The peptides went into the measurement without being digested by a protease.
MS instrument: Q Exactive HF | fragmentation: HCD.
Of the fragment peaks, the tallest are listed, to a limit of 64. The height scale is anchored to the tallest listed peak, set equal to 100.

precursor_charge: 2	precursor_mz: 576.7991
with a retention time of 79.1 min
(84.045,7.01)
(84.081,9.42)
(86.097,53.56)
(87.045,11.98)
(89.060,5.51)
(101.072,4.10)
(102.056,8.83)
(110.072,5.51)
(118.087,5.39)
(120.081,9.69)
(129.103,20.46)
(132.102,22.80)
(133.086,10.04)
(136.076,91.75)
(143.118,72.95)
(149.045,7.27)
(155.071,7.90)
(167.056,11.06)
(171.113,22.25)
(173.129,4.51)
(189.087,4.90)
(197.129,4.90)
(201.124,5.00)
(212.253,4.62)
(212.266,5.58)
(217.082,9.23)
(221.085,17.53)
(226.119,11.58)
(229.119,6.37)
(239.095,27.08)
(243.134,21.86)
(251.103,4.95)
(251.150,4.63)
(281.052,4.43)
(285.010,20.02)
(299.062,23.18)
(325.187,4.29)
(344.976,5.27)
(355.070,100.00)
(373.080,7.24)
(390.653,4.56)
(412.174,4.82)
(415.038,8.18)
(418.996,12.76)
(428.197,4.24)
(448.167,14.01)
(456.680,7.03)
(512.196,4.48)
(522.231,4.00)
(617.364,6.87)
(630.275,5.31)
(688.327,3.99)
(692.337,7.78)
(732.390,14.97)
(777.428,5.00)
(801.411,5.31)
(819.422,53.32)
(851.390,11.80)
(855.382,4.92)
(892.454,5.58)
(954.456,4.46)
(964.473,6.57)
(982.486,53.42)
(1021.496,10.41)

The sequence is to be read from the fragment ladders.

At charge 2+, a precursor m/z of 576.7991 gives a neutral mass of 1151.584 Da.

The y series is read from the C-terminus and starts from water plus a proton (19.018):
y1 132.102: +113.084 = L/I
y(n) 617.364: +485.262 = an open gap
y(n) 732.390: +115.026 = D
y(n) 819.422: +87.032 = S
y(n) 982.486: +163.064 = Y
The gap from the last y ion to the whole peptide (MH+) is 170.10, which corresponds to a gap (could be A + V, or G + L/I, in either order)

For the b series, read from the N-terminus and start from a proton (1.007):
b2 171.113: +170.106 = a gap (could be A + V, or G + L/I, in either order)
b(n) 692.337: +521.224 = an open gap
b(n) 892.454: +200.117 = a gap (could be L/I + S, or T + V, in either order)
b(n) 1021.496: +129.042 = E
What remains between the final b ion and the whole peptide (MH+, less water)? 113.08 = L/I

Given the precursor mass, the b ion at 692.337 and the y ion at 617.364 break bonds that are 156.10 apart: R

That gives [170.106]YSDR[200.117]EL; these steps do not settle the rest. Any L could be I.

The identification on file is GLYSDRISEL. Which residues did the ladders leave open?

170.106: GL, 170.106 by calculation
200.117: IS, 200.116 by calculation
Whole peptide: calculated 1151.582 Da, measured 1151.584.

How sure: very strong
Assignments:
84.05,immonium E-H2O
86.10,immonium L/I
102.06,immonium E
132.10,y1
136.08,immonium Y
143.12,a2
171.11,b2
173.13,int. IS-CO
189.09,int. SE-CO
201.12,int. IS
217.08,int. SE
243.13,y2-H2O
251.10,int. YS
522.23,int. YSDR
617.36,y5
692.34,b6
732.39,y6
801.41,y7-H2O
819.42,y7
892.45,b8
964.47,y8-H2O
982.49,y8
1021.50,b9